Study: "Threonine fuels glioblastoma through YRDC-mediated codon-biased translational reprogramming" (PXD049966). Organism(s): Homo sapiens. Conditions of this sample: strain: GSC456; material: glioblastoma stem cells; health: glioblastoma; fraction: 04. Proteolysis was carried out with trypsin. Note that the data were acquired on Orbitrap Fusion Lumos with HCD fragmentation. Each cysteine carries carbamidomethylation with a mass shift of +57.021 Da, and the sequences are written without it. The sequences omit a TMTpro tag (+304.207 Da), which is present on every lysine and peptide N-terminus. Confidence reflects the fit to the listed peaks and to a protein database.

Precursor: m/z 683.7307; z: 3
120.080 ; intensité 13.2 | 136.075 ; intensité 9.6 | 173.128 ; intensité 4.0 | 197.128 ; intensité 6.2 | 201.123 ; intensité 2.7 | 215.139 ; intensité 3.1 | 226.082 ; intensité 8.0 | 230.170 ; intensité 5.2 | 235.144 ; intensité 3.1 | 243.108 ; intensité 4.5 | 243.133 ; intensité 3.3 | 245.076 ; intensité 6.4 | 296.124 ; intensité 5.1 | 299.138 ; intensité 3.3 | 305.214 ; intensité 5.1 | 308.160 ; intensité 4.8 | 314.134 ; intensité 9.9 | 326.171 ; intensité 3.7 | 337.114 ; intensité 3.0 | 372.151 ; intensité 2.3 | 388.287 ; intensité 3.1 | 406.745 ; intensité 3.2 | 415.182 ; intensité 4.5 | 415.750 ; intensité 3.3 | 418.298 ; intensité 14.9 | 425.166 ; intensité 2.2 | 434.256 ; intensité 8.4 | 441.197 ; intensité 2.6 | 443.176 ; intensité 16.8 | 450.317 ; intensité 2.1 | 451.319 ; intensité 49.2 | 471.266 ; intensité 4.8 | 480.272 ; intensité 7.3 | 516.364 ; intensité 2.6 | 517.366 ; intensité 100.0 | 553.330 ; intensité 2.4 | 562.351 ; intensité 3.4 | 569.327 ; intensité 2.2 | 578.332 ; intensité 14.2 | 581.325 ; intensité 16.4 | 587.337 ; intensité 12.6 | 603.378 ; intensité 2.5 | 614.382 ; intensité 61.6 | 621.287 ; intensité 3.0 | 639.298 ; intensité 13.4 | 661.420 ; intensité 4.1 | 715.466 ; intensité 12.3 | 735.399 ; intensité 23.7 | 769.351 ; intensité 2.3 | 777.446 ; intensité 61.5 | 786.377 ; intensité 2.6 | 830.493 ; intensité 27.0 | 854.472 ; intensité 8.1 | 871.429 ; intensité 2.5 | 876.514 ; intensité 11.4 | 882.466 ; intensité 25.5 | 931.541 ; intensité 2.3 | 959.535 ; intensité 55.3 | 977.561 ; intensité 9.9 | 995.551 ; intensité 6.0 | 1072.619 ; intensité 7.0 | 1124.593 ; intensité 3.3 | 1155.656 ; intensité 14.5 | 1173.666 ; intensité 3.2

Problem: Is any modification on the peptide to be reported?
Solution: No, none to report.

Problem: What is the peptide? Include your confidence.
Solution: LVPTDEITVYYK
Assignment confidence: 0.99

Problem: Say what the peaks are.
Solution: 451.319 [y1]; 614.382 [y2]; 777.446 [y3]; 876.514 [y4]; 977.561 [y5]; 418.298 [b1]; 517.366 [b2]; 715.466 [b4]; 830.493 [b5]; 959.535 [b6]; 1072.619 [b7]; 1173.666 [b8]; 1155.656 [b8-H2O]; 931.541 [a6]; 173.128 [internal TV-CO]; 197.128 [internal VP]; 201.123 [internal TV]; 215.139 [internal IT]; 243.133 [internal EI]; 245.076 [internal DE]; 296.124 [internal PTD-H2O]; 314.134 [internal PTD]; 443.176 [internal PTDE]; 136.075 [immonium Y]; 305.214 [tag ion]

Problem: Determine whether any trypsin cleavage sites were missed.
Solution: No missed sites.